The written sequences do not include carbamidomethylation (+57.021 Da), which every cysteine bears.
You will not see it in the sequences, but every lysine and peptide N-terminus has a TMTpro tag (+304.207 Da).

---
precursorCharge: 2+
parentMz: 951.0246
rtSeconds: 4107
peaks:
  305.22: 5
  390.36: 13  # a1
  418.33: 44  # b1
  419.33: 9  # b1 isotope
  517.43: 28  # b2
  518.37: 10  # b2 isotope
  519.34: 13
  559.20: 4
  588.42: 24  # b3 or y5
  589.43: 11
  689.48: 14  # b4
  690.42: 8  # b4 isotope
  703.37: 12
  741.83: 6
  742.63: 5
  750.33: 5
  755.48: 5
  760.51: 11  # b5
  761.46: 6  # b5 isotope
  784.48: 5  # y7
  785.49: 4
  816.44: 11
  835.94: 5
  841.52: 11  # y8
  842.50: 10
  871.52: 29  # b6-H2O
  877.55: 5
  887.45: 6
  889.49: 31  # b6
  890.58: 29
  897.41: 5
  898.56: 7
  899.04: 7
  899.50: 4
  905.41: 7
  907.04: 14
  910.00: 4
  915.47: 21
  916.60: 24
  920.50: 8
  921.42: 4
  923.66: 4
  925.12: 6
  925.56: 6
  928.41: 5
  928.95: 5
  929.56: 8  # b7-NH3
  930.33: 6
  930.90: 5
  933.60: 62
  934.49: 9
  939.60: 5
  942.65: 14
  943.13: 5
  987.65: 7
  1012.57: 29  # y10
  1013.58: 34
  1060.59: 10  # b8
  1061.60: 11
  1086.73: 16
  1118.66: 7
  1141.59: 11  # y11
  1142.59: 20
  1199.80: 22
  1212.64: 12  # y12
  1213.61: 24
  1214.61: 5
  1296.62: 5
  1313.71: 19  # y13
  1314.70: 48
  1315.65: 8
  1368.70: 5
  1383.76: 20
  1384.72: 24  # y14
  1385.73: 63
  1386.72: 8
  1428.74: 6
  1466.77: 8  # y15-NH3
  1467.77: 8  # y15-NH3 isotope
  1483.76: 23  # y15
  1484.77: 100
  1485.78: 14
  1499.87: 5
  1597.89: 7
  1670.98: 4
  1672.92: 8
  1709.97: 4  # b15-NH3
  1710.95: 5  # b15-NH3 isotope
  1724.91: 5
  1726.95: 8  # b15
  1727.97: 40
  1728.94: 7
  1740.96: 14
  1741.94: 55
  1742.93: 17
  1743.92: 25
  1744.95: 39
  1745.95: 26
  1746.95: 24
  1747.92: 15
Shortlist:
  IVATAEGNGPVNALDR 99%
Mods: only the fixed ones; Chemical formula: C75[13C]7H138N22[15N]2O27; Theoretical neutral mass: 1900.0339 Da; Error: +0.4 ppm; Bonds covered: 9 of 15; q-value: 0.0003; Observed mass: 1900.035 Da; Stretches of unproven order: G7-N8, P10-D15

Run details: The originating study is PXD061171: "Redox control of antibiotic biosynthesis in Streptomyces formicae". The biological source of the sample is Streptomyces formicae. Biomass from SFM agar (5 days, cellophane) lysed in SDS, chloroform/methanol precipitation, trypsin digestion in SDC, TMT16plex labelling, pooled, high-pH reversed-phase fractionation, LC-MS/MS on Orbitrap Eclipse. Conditions of this sample: material: whole-cell biomass; medium: SFM agar; time: 5 days growth. Cleaved with trypsin. Spectra were acquired by CID fragmentation; the instrument was Orbitrap Eclipse. Fragments were measured at unit resolution, so match them within 0.5 m/z.